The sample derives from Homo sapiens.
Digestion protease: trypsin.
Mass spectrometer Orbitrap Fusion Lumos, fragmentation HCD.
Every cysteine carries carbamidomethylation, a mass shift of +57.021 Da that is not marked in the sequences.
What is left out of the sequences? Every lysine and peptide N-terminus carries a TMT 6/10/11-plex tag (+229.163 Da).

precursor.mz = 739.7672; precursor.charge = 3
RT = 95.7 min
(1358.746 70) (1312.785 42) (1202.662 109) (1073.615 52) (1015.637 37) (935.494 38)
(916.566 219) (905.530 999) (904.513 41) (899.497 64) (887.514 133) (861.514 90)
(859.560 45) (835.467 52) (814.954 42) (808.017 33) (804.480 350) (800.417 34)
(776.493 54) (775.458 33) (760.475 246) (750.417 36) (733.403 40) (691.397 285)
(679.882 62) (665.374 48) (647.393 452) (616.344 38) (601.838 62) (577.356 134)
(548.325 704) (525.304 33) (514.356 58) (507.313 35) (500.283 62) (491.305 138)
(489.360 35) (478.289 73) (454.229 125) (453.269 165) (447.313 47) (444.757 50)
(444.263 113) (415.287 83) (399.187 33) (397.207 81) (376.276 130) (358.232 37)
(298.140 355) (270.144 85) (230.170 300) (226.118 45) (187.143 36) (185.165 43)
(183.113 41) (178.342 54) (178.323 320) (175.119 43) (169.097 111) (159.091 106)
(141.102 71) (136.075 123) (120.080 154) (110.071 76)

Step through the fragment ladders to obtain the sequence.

Converting the precursor at m/z 739.7672 (3+) to neutral mass gives 2216.280 Da.

Take water plus a proton (19.018) as the start and read the y series from the C-terminus:
y2 491.305: +472.287 = a mass that would fit D + K(+229.16)
y3 548.325: +57.020 = G
y4 647.393: +99.068 = V
y5 760.475: +113.082 = L/I
y? 916.566: +156.091 = a mass that would fit R, or G + V
y? 1015.637: +99.071 = V
y? 1312.785: +297.148 = an unread stretch
The whole peptide (MH+) lies 904.50 above the last y ion, matching an unread stretch

Starting from a proton (1.007), the b series reads from the N-terminus:
b2 478.289: +477.282 = a mass that would fit F + T, after taking off the terminal +229.16
b3 577.356: +99.067 = V
b4 691.397: +114.041 = N
b5 804.480: +113.083 = L/I
b6 905.530: +101.050 = T
b8 1073.615: +168.085 = a mass that would fit A + P
b9 1202.662: +129.047 = E
b? 1358.746: +156.084 = a mass that would fit R, or G + V

Between the cleavages of b 1358.746 and y 916.566, by the precursor mass: 57.02 = G
Between the cleavages of b 1358.746 and y 760.475, by the precursor mass: 99.07 = V

Sequence with mass gaps: [477.282 Da]VNLT[168.085 Da]EVGVLVG[472.287 Da]. I and L are not distinguished.

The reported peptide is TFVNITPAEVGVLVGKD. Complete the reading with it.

The gap of 477.282 is (tmt)-TF, calculated 477.279.
The gap of 168.085 is PA, calculated 168.090.
The gap of 472.287 is K(tmt)D, calculated 472.285.
Whole peptide: calculated 2216.282 Da, measured 2216.280.

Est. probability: 0.99
Annotation:
- b6, 905.530
- y3, 548.325
- y4, 647.393
- PAE internal, 298.140
- b5, 804.480
- whole tag, 230.170
- b4, 691.397
- y5, 760.475
- y7, 916.566
- imm F, 120.080
- y2, 491.305
- b3, 577.356
- b6-18, 887.514
- PAEVG internal, 454.229
- PA internal, 169.097
- b9, 1202.662
- y15-18(2+), 861.514
- TPA internal, 270.144
- GK internal, 415.287
- PAEV internal, 397.207
- b2, 478.289
- PA-28 internal, 141.102
- b11, 1358.746
- VGK internal, 514.356
- a5, 776.493
- b8, 1073.615
- y11, 1312.785
- y8, 1015.637
- TPAE internal, 399.187